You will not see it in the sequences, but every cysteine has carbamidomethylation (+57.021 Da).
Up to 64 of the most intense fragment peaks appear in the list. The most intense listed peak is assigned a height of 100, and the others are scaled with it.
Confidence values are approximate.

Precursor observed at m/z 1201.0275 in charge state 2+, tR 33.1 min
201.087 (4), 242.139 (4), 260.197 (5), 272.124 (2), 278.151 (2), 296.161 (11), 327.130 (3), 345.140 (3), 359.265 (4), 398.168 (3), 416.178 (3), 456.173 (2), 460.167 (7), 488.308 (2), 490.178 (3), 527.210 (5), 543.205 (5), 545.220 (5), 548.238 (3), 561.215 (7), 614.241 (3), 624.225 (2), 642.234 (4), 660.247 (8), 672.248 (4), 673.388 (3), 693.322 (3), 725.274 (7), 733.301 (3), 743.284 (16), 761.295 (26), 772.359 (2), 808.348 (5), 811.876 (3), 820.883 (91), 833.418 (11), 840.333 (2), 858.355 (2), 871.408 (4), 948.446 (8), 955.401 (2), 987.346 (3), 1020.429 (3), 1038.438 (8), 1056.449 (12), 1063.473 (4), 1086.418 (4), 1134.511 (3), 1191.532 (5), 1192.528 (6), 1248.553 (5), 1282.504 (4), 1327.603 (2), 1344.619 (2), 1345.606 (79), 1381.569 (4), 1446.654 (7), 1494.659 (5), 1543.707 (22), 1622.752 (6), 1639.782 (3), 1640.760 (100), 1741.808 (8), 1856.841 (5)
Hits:
1. AEAGSEDTPPTPGGAN(+0.98)DCGGAEVIK 99%
Modifications: deamidation on N16
Formula: C97H153N27O42S
Backbone bonds with an ion: 19 of 24
Precursor neutral mass: 2400.040 Da
Residues whose order the peaks leave open: A1-E2, G4-S5, G19-A21, I24-K25
What each peak is:
- 201.087: b2
- 260.197: y2
- 272.124: b3
- 278.151: int(TPP-H2O)
- 296.161: int(TPP)
- 345.140: int(EAGS)
- 359.265: y3
- 398.168: b5-H2O
- 416.178: b5
- 488.308: y4
- 527.210: b6-H2O
- 545.220: b6
- 642.234: b7-H2O
- 660.247: b7
- 673.388: y7
- 733.301: a8
- 743.284: b8-H2O
- 761.295: b8
- 772.359: y16(2+)
- 811.876: y17-H2O(2+)
- 820.883: y17(2+)
- 833.418: y8
- 840.333: b9-H2O
- 858.355: b9
- 871.408: y18(2+)
- 948.446: y9
- 955.401: b10
- 1038.438: b11-H2O
- 1056.449: b11
- 1063.473: y10
- 1134.511: y11
- 1191.532: y12
- 1192.528: y12 M+1
- 1248.553: y13
- 1327.603: y14-H2O
- 1345.606: y14
- 1446.654: y15
- 1543.707: y16
- 1622.752: y17-H2O
- 1640.760: y17
- 1741.808: y18
- 1856.841: y19

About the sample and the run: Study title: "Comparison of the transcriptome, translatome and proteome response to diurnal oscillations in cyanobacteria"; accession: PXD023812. The origin of the sample is Synechocystis sp. PCC 6803 substr. GT-I. Proteolysis: trypsin. Recorded with HCD fragmentation (instrument: Q Exactive HF).